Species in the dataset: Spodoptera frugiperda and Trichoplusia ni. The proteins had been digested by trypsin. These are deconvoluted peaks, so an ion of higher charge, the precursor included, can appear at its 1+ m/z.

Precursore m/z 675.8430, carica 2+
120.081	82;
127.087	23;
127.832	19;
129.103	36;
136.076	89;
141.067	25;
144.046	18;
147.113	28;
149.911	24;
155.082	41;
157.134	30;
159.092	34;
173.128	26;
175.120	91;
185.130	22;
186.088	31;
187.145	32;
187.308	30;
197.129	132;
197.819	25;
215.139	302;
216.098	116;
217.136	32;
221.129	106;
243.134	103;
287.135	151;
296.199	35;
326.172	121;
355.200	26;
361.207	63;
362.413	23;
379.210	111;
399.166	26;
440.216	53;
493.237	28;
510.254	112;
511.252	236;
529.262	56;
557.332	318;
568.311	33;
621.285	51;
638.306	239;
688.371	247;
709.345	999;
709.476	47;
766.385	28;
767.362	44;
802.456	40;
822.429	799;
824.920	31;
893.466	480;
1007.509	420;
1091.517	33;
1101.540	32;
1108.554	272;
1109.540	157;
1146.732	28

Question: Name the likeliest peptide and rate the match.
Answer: ELTNALAQMGFR (99%)

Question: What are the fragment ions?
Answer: 120.081 Imm-F | 157.134 int AL-28 | 175.120 y1 | 185.130 int AL | 186.088 int NA | 215.139 a2 | 216.098 int TN | 243.134 b2 | 287.135 int TNA | 326.172 b3-18 | 379.210 y3 | 440.216 b4-18 | 510.254 y4 | 511.252 b5-18 | 529.262 b5 | 621.285 y5-17 | 638.306 y5 | 709.345 y6 | 822.429 y7 | 893.466 y8 | 1007.509 y9 | 1108.554 y10

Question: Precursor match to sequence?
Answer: Compared with the calculated m/z (675.8454), the error amounts to -3.5 ppm.

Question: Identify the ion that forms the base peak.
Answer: The m/z 709.345 peak is y6, meaning the last 6 residues (AQMGFR), charge 1+.

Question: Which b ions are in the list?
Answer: b2 and b5.